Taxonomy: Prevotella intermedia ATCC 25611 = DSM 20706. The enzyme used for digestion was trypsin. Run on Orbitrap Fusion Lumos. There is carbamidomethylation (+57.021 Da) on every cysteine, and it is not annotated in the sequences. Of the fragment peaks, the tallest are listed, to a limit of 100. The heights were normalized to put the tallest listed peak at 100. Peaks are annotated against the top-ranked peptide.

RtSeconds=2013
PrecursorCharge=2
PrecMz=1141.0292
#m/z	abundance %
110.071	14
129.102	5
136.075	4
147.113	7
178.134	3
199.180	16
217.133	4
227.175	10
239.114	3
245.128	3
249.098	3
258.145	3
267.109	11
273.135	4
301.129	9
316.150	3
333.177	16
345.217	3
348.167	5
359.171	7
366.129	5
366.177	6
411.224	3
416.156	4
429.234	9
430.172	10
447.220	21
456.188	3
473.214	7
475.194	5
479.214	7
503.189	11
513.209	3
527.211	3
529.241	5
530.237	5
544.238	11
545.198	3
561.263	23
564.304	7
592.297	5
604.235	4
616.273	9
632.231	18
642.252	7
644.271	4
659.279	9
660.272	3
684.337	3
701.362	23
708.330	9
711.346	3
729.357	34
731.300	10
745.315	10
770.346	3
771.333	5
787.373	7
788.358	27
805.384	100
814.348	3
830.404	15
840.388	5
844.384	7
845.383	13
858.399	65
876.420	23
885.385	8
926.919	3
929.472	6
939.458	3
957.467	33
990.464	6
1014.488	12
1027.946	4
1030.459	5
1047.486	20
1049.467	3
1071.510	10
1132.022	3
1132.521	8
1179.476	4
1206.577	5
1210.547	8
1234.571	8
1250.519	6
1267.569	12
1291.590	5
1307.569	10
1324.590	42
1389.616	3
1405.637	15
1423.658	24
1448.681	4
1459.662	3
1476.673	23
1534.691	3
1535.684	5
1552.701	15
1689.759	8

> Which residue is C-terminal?
Lysine [K].

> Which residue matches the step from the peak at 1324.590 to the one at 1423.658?
That is a gap of 99.068, so it matches valine (V) (residue mass 99.068).

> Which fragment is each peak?
147.113 = y1, 333.177 = y3, 447.220 = y4, 561.263 = y5, 708.330 = y6, 805.384 = y7, 876.420 = y8, 990.464 = y9, 1047.486 = y10, 1210.547 = y11, 1267.569 = y12, 1324.590 = y13, 1423.658 = y14, 1552.701 = y15, 1689.759 = y16, 845.383 = y16^2, 926.919 = y17^2, 1027.946 = y19^2, 227.175 = b2, 429.234 = b4, 592.297 = b5, 729.357 = b6, 858.399 = b7, 957.467 = b8, 1014.488 = b9, 1071.510 = b10, 1234.571 = b11, 1291.590 = b12, 1405.637 = b13, 1476.673 = b14, 787.373 = b15^2, 129.102 = y1-H2O, 258.145 = y2-H2O, 316.150 = y3-NH3, 544.238 = y5-NH3, 788.358 = y7-NH3, 1030.459 = y10-NH3, 1307.569 = y13-NH3, 1534.691 = y15-H2O, 1535.684 = y15-NH3, 411.224 = b4-H2O, 711.346 = b6-H2O, 840.388 = b7-H2O, 939.458 = b8-H2O, 199.180 = a2, 564.304 = a5, 701.362 = a6, 830.404 = a7, 929.472 = a8, 1206.577 = a11, 1448.681 = a14, 1132.022 = precursor-H2O^2, 1132.521 = precursor-NH3^2, 217.133 = PF-CO internal, 239.114 = HE-CO internal, 245.128 = PF internal, 249.098 = HE-H2O internal, 267.109 = HE internal, 273.135 = YH-CO internal, 301.129 = YH internal, 348.167 = HEV-H2O internal, 359.171 = PFN internal, 366.129 = SDY internal, 366.177 = HEV internal, 416.156 = DYH internal, 430.172 = YHE internal, 473.214 = PFNN internal, 479.214 = ISDY internal, 503.189 = SDYH internal, 529.241 = YHEV internal, 530.237 = PFNNG internal, 545.198 = DYHE internal, 659.279 = PFNNGE internal, 110.071 = imm. H, 136.075 = imm. Y

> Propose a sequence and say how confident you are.
LISDYHEVGGYGNAPFNNGEK, confident

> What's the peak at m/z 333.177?
The signal at m/z 333.177 is annotated y3: the last 3 residues (GEK), charge 1+.